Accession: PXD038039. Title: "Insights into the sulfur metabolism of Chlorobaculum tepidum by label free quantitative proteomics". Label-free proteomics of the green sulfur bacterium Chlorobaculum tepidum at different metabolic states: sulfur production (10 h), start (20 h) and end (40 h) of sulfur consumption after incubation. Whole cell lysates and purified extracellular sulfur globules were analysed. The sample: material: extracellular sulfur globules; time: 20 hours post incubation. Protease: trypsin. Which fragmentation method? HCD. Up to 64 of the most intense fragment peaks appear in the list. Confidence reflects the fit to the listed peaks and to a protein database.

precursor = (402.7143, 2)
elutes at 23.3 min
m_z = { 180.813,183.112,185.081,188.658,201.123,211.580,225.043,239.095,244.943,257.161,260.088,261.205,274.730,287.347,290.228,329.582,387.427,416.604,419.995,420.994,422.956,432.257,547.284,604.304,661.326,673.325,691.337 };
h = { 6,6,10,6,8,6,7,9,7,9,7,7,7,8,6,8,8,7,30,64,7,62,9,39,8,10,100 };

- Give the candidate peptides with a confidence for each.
  #1 LSGDASVR [99%]

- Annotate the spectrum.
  {"183.112": "b2-H2O", "201.123": "b2", "257.161": "y2-NH3", "260.088": "SGD internal", "432.257": "y4", "547.284": "y5", "604.304": "y6", "673.325": "y7-H2O", "691.337": "y7"}

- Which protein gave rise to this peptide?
  Uncharacterized protein (CT1804, Q8KBI3), residues 40 to 47.